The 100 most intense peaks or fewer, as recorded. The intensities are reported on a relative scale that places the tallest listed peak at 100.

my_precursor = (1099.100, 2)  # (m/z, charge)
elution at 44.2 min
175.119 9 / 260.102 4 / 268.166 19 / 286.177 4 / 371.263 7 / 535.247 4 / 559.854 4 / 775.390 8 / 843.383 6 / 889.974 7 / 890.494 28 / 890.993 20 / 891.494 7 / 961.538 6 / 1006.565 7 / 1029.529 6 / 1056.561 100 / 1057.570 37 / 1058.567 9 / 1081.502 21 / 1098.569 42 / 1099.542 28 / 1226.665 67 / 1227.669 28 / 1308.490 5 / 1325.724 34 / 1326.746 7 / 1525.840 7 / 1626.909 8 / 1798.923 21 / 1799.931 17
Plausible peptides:
#1 LTAIN[+0.9840]GTSLVGLPLAAC[+57.0215]QAAVR | 0.90
Formula: C95H165N27O30S
Matched intensity: 63%
Backbone bonds with an ion: 9 of 21
Protein's organism: Homo sapiens
Order taken from the database: L1-A3, N5-G6, S8-L9, G11-L12, P13-A15, A16-V21
Fragment annotation:
mz,ion
175.12,y1
268.17,b3-H2O
286.18,b3
775.39,y7
1056.56,y10
1057.57,y10 iso1
1058.57,y10 iso2
1226.67,y12
1227.67,y12 iso1
1325.72,y13
1525.84,y15
1626.91,y16
1798.92,y18
1799.93,y18 iso1

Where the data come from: Species of origin: Homo sapiens. Sample conditions: run type: fraction series; strain: Hep3B; material: cells; health: hepatocellular carcinoma; method: Q Exactive, data-dependent LC-MS/MS; fraction: fraction 17. Fragmentation type: HCD.